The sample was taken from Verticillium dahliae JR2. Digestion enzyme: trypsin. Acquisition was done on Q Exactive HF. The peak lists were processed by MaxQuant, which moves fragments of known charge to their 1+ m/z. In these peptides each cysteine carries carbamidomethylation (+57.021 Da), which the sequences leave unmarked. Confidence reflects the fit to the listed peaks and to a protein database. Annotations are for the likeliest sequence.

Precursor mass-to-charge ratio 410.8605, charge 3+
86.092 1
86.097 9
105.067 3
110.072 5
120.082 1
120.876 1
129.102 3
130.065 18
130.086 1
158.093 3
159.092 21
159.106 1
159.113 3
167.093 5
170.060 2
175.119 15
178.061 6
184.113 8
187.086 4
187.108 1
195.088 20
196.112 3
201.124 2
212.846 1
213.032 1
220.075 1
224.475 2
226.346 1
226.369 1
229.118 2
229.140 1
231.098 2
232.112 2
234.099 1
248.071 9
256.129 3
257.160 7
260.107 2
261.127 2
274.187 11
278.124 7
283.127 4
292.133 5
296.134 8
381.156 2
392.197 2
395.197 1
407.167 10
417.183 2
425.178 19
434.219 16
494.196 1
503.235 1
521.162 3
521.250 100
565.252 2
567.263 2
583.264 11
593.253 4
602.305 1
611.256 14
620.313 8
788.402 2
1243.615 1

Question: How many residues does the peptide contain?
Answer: Residue count: 10.

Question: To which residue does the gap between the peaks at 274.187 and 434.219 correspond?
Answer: For a gap of 160.032, the match is cysteine (C) with carbamidomethylation, with residue mass 160.031.

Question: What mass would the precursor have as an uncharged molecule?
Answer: The expression (m/z − 1.00728) × 3 evaluates to 1229.560 Da.

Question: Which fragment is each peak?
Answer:
ion	m/z
y1 +R	175.119
y2 +V	274.187
y3 +C	434.219
y4 +S	521.250
y4^2+	261.127
y5 +V	620.313
b2 +GH	195.088
b3 +T	296.134
b4 +E	425.178
b5 +W	611.256
y1-17	158.093
y2-17	257.160
y4-18	503.235
y5-18	602.305
b3-18	278.124
b4-18	407.167
a2	167.093
a5	583.264
int VS-28	159.113
int VS	187.108
int SC-28	220.075
int TE	231.098
int CV-28	232.112
int SC	248.071
int CV	260.107
immonium H	110.072
immonium W	159.092

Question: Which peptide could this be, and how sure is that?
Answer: GHTEWVSCVR
Assignment confidence: confident, 99%
Alternatives: -

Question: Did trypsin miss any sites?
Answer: None present.